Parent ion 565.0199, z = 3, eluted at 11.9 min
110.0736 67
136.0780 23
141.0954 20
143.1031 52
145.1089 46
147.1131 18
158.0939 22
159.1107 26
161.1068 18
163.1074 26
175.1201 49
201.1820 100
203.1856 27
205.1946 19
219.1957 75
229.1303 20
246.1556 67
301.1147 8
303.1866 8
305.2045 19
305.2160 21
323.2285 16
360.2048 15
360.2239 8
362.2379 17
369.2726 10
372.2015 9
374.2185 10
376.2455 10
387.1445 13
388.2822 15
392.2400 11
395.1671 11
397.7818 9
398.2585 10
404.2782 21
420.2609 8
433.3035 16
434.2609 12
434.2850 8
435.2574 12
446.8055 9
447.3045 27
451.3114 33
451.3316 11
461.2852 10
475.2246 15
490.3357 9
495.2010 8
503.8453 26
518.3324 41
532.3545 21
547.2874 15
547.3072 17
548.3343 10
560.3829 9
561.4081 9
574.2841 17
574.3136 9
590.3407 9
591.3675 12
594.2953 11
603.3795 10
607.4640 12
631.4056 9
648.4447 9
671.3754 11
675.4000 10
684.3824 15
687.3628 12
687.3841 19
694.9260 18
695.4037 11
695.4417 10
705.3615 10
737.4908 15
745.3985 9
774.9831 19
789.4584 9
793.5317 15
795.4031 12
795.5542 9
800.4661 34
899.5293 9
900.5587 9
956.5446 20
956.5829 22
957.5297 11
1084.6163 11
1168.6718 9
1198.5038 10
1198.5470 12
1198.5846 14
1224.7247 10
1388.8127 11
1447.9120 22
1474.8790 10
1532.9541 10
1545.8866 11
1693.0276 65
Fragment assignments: 175.1201 [y1]; 246.1556 [y2]; 475.2246 [y4]; 574.2841 [y5]; 687.3841 [y6]; 800.4661 [y7]; 899.5293 [y8]; 956.5446 [y9]; 447.3045 [b3 2+]; 503.8453 [b4 2+]; 560.3829 [b5 2+]; 1447.9120 [b8]; 158.0939 [y1-NH3]; 229.1303 [y2-NH3]
Call: (itraq8)-K(itraq8)GVLIVNN(deam)AR
Assignment confidence: 65%
Other possibilities: (itraq8)-K(itraq8)GVLIVN(deam)NAR (prob. 35%)
Same sequence; the site is what is uncertain.
From protein: Formate dehydrogenase, mitochondrial (Ahy_A05g022553, A0A444Z225)
Species: Arachis hypogaea
Neutral mass: 1692.038 Da

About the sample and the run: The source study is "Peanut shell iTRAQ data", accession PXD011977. The sample under study is from Arachis hypogaea. Sample conditions: run type: fraction series; material: shell; extract: high-pH reversed-phase peptide fraction; itraq channels: mixed treatment conditions. Digested with trypsin. Run on TripleTOF 5600.